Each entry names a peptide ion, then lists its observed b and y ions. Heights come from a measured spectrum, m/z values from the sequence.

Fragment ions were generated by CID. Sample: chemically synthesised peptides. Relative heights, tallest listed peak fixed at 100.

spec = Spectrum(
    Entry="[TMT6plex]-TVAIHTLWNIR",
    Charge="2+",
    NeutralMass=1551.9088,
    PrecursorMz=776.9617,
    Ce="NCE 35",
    mz=[288.2030, 331.2179, 376.2368, 402.2459, 426.7607, 430.2863, 470.2616, 483.3027, 501.3234, 526.8036, 562.3222, 576.3423, 588.3253, 611.8564, 614.4075, 633.3638, 689.9059, 701.4093, 751.4664, 802.4570, 852.5141, 939.5159, 965.5981, 1052.6000, 1123.6371, 1151.6775, 1222.7054, 1265.7203, 1378.8044],
    intensity=[4.0, 28.0, 7.0, 15.0, 13.0, 34.0, 1.0, 11.0, 80.0, 1.0, 6.0, 4.0, 19.0, 3.0, 64.0, 48.0, 27.0, 22.0, 29.0, 43.0, 16.0, 100.0, 11.0, 46.0, 59.0, 6.0, 34.0, 9.0, 13.0],
    label=["y2", "b1", "b5^2+", "y3", "b6^2+", "b2", "y7^2+", "b7^2+", "b3", "y8^2+", "y9^2+", "b8^2+", "y4", "y10^2+", "b4", "b9^2+", "b10^2+", "y5", "b5", "y6", "b6", "y7", "b7", "y8", "y9", "b8", "y10", "b9", "b10"]
)

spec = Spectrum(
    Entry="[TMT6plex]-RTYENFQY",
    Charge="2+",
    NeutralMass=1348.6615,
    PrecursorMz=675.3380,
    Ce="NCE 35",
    mz=[310.1397, 386.2713, 390.2161, 447.2375, 520.7718, 571.2511, 584.8011, 650.3823, 779.4249, 893.4678, 1040.5363, 1168.5948],
    intensity=[2.0, 2.0, 8.0, 13.0, 10.0, 27.0, 100.0, 2.0, 7.0, 6.0, 10.0, 2.0],
    label=["y2", "b1", "b4^2+", "b5^2+", "b6^2+", "y4", "b7^2+", "b3", "b4", "b5", "b6", "b7"]
)

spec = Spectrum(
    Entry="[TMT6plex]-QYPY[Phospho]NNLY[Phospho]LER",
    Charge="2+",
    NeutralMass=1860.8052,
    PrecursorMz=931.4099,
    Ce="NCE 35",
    mz=[304.1616, 358.2288, 417.2456, 444.2048, 521.2921, 618.3448, 660.2753, 671.2675, 773.3593, 861.3745, 887.4023, 975.4175, 1001.4452, 1089.4604, 1202.5444, 1244.4749, 1341.5276, 1445.5741, 1504.5909, 1558.6582, 1687.7008],
    intensity=[3.0, 54.0, 7.0, 1.0, 91.0, 2.0, 12.0, 2.0, 10.0, 7.0, 20.0, 8.0, 8.0, 7.0, 11.0, 19.0, 100.0, 7.0, 27.0, 4.0, 13.0],
    label=["y2", "b1", "y3", "y6^2+", "b2", "b3", "y4", "y9^2+", "y5", "b4", "y6", "b5", "y7", "b6", "b7", "y8", "y9", "b8", "y10", "b9", "b10"]
)

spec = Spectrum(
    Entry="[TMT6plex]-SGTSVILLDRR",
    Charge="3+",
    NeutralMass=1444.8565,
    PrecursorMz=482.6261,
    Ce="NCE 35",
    mz=[166.1137, 175.1190, 223.6271, 280.1692, 317.2022, 331.2201, 336.7112, 393.2532, 446.2470, 559.3311, 562.3034, 565.3380, 636.3797, 661.3718, 672.4152, 774.4559, 887.5400, 1000.6240, 1115.6510],
    intensity=[100.0, 15.0, 1.0, 2.0, 1.0, 8.0, 6.0, 5.0, 6.0, 6.0, 13.0, 3.0, 20.0, 30.0, 5.0, 18.0, 6.0, 1.0, 56.0],
    label=["y2^2+", "y1", "y3^2+", "y4^2+", "b1", "y2", "y5^2+", "y6^2+", "y3", "y4", "b4", "y10^2+", "b10^2+", "b5", "y5", "b6", "b7", "b8", "b9"]
)

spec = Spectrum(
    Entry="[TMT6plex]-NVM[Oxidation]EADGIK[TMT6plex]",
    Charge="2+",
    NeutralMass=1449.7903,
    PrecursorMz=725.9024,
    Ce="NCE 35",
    mz=[344.2131, 376.2757, 443.2816, 489.3598, 546.3813, 590.3170, 661.4082, 732.4453, 790.3967, 861.4879, 905.4236, 962.4451, 1008.5233, 1075.5292, 1107.5917],
    intensity=[10.0, 17.0, 12.0, 2.0, 100.0, 3.0, 8.0, 8.0, 3.0, 6.0, 56.0, 3.0, 6.0, 8.0, 3.0],
    label=["b1", "y1", "b2", "y2", "y3", "b3", "y4", "y5", "b5", "y6", "b6", "b7", "y7", "b8", "y8"]
)

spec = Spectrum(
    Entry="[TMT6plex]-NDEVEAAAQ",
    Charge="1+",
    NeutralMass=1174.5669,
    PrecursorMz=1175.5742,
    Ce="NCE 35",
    mz=[344.2131, 459.2401, 588.2827, 687.3511, 816.3937, 887.4308, 958.4679],
    intensity=[1.0, 27.0, 29.0, 31.0, 77.0, 90.0, 100.0],
    label=["b1", "b2", "b3", "b4", "b5", "b6", "b7"]
)

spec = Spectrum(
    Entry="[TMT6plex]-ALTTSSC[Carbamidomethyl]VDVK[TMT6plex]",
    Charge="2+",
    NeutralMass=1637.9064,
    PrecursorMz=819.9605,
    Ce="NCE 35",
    mz=[301.2073, 376.2757, 414.2914, 475.3441, 515.3391, 590.3711, 616.3867, 689.4395, 703.4188, 790.4508, 849.4702, 936.5022, 950.4814, 1023.5342, 1049.5498, 1124.5819, 1164.5768, 1225.6295, 1263.6453, 1338.7136],
    intensity=[14.0, 22.0, 17.0, 90.0, 14.0, 17.0, 10.0, 7.0, 10.0, 7.0, 8.0, 14.0, 9.0, 20.0, 10.0, 20.0, 100.0, 25.0, 15.0, 14.0],
    label=["b1", "y1", "b2", "y2", "b3", "y3", "b4", "y4", "b5", "b6", "y5", "y6", "b7", "y7", "b8", "y8", "b9", "y9", "b10", "y10"]
)

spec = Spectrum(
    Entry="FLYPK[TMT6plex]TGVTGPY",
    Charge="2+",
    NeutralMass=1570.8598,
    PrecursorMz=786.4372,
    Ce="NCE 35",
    mz=[261.1598, 279.1339, 336.1554, 424.2231, 437.2031, 536.2715, 568.3393, 574.8293, 593.2930, 618.8631, 647.3738, 656.3610, 694.3406, 695.9003, 712.9030, 878.5338, 979.5814, 1036.6029, 1051.5985, 1135.6713, 1148.6512, 1236.7190, 1293.7405, 1311.7146],
    intensity=[5.0, 25.0, 10.0, 5.0, 14.0, 2.0, 1.0, 100.0, 3.0, 12.0, 12.0, 66.0, 8.0, 33.0, 10.0, 9.0, 8.0, 4.0, 3.0, 43.0, 47.0, 20.0, 21.0, 4.0],
    label=["b2", "y2", "y3", "b3", "y4", "y5", "b8^2+", "y9^2+", "y6", "b9^2+", "b10^2+", "y10^2+", "y7", "b11^2+", "y11^2+", "b5", "b6", "b7", "y8", "b8", "y9", "b9", "b10", "y10"]
)

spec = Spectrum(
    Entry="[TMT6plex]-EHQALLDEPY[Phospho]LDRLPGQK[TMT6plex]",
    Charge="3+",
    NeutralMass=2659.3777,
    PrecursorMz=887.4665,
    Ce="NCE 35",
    mz=[312.6688, 329.7079, 348.1873, 359.2128, 376.2757, 464.3005, 496.2717, 504.3343, 518.7849, 521.8140, 561.3558, 578.3560, 583.3062, 624.3303, 658.4086, 695.3674, 699.8708, 748.3972, 753.3474, 771.4926, 808.4515, 809.8894, 812.9185, 867.4029, 870.4320, 921.5355, 926.9740, 927.5937, 945.4534, 983.5161, 1001.9955, 1019.0346, 1036.5625, 1042.6206, 1050.5219, 1079.0326, 1083.0638, 1143.0619, 1151.5934, 1155.7047, 1165.6051, 1398.7344, 1495.7871, 1618.7716, 1733.7985],
    intensity=[2.0, 2.0, 1.0, 7.0, 11.0, 41.0, 9.0, 6.0, 2.0, 4.0, 4.0, 2.0, 1.0, 13.0, 59.0, 12.0, 16.0, 66.0, 2.0, 12.0, 19.0, 8.0, 10.0, 7.0, 17.0, 15.0, 8.0, 13.0, 18.0, 6.0, 28.0, 13.0, 100.0, 2.0, 2.0, 2.0, 1.0, 8.0, 13.0, 1.0, 30.0, 2.0, 2.0, 3.0, 6.0],
    label=["b3^2+", "y4^2+", "b4^2+", "b1", "y1", "y6^2+", "b2", "y2", "b7^2+", "y7^2+", "y3", "y8^2+", "b8^2+", "b3", "y4", "b4", "y9^2+", "y10^2+", "b10^2+", "y5", "b5", "b11^2+", "y11^2+", "b12^2+", "y12^2+", "b6", "y13^2+", "y6", "b13^2+", "y14^2+", "b14^2+", "y15^2+", "b7", "y7", "b15^2+", "b16^2+", "y16^2+", "b17^2+", "y17^2+", "y8", "b8", "y9", "y10", "b11", "b12"]
)

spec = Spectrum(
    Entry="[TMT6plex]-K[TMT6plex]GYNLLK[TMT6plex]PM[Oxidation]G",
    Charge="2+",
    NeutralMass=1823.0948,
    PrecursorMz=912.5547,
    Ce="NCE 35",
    mz=[587.4281, 752.9946, 801.5209, 875.0386, 1034.6399, 1147.7240, 1504.9818],
    intensity=[3.4, 100.0, 3.4, 6.9, 3.4, 6.9, 6.9],
    label=["b1", "b7^2+", "b8^2+", "b9^2+", "b5", "b6", "b7"]
)

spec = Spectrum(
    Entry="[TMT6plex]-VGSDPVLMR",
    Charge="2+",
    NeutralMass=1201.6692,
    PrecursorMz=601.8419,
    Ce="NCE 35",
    mz=[329.2386, 473.2921, 588.3190, 615.3647, 784.4402, 874.4451, 897.5243, 1028.5648],
    intensity=[3.0, 1.0, 97.0, 100.0, 4.0, 5.0, 4.0, 3.0],
    label=["b1", "b3", "b4", "y5", "b6", "y8", "b7", "b8"]
)

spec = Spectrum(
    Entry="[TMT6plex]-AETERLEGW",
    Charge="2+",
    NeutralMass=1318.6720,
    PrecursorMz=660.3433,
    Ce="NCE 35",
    mz=[205.0972, 262.1186, 301.2073, 391.1612, 395.1981, 408.7243, 430.2499, 465.2663, 504.2453, 529.7876, 531.2976, 558.2983, 789.3890, 816.4413, 890.4366, 1019.4792, 1058.5680, 1115.5895],
    intensity=[3.0, 7.0, 9.0, 2.0, 4.0, 34.0, 21.0, 10.0, 1.0, 100.0, 13.0, 22.0, 4.0, 2.0, 19.0, 12.0, 2.0, 1.0],
    label=["y1", "y2", "b1", "y3", "y6^2+", "b5^2+", "b2", "b6^2+", "y4", "b7^2+", "b3", "b8^2+", "y6", "b5", "y7", "y8", "b7", "b8"]
)